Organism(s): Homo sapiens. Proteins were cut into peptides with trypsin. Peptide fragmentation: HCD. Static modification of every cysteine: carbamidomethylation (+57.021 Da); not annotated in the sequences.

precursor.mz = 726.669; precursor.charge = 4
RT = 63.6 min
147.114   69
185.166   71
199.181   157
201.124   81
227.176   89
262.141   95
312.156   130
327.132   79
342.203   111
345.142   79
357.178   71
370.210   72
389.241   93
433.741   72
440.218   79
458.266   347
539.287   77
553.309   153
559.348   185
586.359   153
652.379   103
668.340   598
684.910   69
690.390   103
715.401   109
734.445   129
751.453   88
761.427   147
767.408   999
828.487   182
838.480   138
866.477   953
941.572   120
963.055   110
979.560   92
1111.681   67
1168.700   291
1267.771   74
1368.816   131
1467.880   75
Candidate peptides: {"DLRAPDVVIGADTIVTVGGLILEKPVDK": 0.99}
Theoretical neutral mass: 2902.6379 Da
Intensity explained: 82%
Bonds covered: 17 of 27
Species: Homo sapiens
Observed mass: 2902.647 Da
Stretches of unproven order: D1-P5, G10-I14, G19-L20, P25-V26
Interpreted peaks: 147.11: y1, 199.18: internal LI-CO, 201.12: a2, 227.18: internal LI, 262.14: y2, 312.16: internal PDV, 345.14: internal GADT, 357.18: internal IGAD, 433.74: b8++, 458.27: y4, 553.31: b5, 586.36: y5, 668.34: b6, 684.91: y13++, 715.40: y6, 734.45: y14++, 767.41: b7, 828.49: y7, 838.48: a8, 866.48: b8, 941.57: y8, 963.06: y19++, 979.56: b9, 1111.68: y10, 1168.70: y11, 1267.77: y12, 1368.82: y13, 1467.88: y14